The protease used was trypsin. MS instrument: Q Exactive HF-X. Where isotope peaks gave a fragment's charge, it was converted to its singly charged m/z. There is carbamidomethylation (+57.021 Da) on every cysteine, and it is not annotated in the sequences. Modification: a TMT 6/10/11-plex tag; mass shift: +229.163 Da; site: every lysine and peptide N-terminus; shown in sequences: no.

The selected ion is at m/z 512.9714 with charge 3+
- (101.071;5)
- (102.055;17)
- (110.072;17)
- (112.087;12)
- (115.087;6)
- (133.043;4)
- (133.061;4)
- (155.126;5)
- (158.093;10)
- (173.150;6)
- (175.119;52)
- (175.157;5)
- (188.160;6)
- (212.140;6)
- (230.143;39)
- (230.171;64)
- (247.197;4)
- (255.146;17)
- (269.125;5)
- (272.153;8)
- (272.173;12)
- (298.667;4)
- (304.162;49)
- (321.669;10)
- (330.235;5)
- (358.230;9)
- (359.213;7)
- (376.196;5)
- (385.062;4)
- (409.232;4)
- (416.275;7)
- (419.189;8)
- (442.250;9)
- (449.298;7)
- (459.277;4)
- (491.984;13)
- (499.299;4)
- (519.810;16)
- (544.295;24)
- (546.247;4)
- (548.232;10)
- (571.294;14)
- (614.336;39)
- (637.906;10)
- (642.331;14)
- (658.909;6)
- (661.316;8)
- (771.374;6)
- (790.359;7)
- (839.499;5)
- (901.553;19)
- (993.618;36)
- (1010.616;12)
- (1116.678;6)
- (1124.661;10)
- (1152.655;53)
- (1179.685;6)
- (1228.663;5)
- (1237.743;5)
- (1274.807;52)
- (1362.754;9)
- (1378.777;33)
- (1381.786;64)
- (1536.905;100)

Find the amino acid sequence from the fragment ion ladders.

The 3+ precursor at m/z 512.9714 corresponds to a neutral mass of 1535.892 Da.

The y-ion series, read from the C-terminus, with a start of 19.018 (water plus a proton):
y1 175.119: +156.101 = R
y2 272.173: +97.054 = P
y4 499.299: +227.126 = a gap consistent with A + R, or L/I + N, or Q + V
y6 993.618: +494.319 = a gap consistent with H + K(+229.16)
y? 1179.685: +186.067 = a gap consistent with W, or A + D, or E + G
Subtract the last y ion from the whole peptide (MH+): 357.21 = Q with the terminal +229.16

Reading the b ions from the N-terminus, with a proton (1.007) as the start:
b1 358.230: +357.223 = Q with the terminal +229.16
b? 544.295: +186.065 = a gap consistent with W, or A + D, or E + G
b? 901.553: +357.258 = K(+229.16)
b? 1152.655: +251.102 = a gap consistent with H + N
Interval from the last b ion to the full peptide (MH+ less H2O): 366.23 = an unresolved gap

The complement of y 499.299 lies 137.05 from b 901.553: H
The complement of y 499.299 lies 114.05 from b 1152.655: N
The complement of y 272.173 lies 113.08 from b 1152.655: L/I

The steps fix Q<186.065>KHNLPR, where a mass stands for residues that they leave open. Leu and Ile weigh the same, so both are written L.

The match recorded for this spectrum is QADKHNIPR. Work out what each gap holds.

186.065 Da is AD, whose residues add up to 186.064.
Total: 1535.894 Da calculated, 1535.892 Da from the precursor.

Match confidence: 0.99
Peak identities: 1536.905 -> parent, 230.171 -> cleaved tag, 1152.655 -> b6, 175.119 -> y1, 993.618 -> y6, 544.295 -> b3, 901.553 -> b4, 255.146 -> y2-NH3, 110.072 -> H immonium, 519.810 -> b5²⁺, 272.173 -> y2, 112.087 -> R-NH3 immonium, 158.093 -> y1-NH3, 1124.661 -> a6, 358.230 -> b1, 1179.685 -> y8, 101.071 -> Q immonium, 330.235 -> a1, 499.299 -> y4